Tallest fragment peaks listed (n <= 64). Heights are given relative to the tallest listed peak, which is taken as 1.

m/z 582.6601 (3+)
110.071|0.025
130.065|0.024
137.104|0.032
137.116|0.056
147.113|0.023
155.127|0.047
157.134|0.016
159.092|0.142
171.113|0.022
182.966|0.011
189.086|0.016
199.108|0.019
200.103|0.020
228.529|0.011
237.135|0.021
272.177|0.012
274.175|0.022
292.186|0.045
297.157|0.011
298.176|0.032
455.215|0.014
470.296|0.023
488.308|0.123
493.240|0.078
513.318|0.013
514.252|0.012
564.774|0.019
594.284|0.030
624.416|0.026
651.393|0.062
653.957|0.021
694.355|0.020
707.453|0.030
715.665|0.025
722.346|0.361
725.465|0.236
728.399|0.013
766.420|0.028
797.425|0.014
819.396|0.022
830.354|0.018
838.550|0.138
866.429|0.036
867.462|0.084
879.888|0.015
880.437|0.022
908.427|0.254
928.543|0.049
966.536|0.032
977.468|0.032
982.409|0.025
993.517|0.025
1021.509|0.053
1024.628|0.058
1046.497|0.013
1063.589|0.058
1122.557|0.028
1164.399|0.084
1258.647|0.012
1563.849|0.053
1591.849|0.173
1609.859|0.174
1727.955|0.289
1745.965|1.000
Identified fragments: [(110.071, "imm(H)"), (137.116, "y1-H2O"), (155.127, "y1"), (159.092, "imm(W)"), (237.135, "VH internal"), (274.175, "y2-H2O"), (292.186, "y2"), (470.296, "y4-H2O"), (488.308, "y4"), (493.240, "b4"), (594.284, "b5"), (624.416, "y5"), (694.355, "a6"), (707.453, "y6-H2O"), (722.346, "b6"), (725.465, "y6"), (838.550, "y7"), (880.437, "a7"), (908.427, "b7"), (993.517, "a8"), (1021.509, "b8"), (1024.628, "y8"), (1122.557, "b9"), (1563.849, "a13"), (1591.849, "b13"), (1745.965, "p")]
Likeliest peptide: R[Label:13C(6)15N(4)]NPDTQWITK[Label:13C(6)15N(2)]PVHK[Label:13C(6)15N(2)] - high, 99%
PTMs: a heavy SILAC label on R1, a heavy SILAC label on K10 and a heavy SILAC label on K14
Elemental formula: C59[13C]18H122N16[15N]8O21
Calculated mass: 1744.9583 Da
Precursor mass error: +0.1 ppm
Share of listed intensity explained: 69%
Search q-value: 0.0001
Source protein: Large ribosomal subunit protein eL15 (RPL15, P61313)
Position in protein: 144-157
Measured neutral mass: 1744.958 Da

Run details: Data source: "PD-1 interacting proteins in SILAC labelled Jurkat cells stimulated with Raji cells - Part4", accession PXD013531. The sample under study is from Homo sapiens. Recorded for this sample: strain: Jurkat T cells with heavy-labelled Raji B cells; material: PD-1-OST affinity-purified complexes from cell lysate; extract: Strep-Tactin affinity purification. Enzymatic digestion was performed using trypsin. Instrument for these spectra: Orbitrap Fusion Lumos. Processing: isotope clusters collapsed and converted to charge 1; other peaks left as measured.